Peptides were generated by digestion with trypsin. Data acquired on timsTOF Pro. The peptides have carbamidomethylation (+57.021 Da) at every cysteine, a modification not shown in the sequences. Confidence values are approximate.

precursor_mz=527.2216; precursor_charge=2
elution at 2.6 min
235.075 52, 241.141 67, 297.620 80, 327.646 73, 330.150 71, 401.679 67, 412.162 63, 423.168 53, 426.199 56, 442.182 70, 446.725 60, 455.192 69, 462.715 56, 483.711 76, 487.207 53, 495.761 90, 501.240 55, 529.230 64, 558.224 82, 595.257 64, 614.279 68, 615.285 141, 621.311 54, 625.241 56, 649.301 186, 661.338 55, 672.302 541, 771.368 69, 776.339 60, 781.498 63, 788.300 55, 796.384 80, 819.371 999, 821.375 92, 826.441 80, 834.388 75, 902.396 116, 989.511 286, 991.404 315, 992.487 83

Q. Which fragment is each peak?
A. 615.285 [y5] | 672.302 [y6] | 819.371 [y7] | 483.711 [y8(2+)] | 235.075 [b2] | 327.646 [y6-H2O(2+)] | 401.679 [y7-NH3(2+)]

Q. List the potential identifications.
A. SM(ox)FGTHDSR
Chance of being right: 99%
Other candidates: none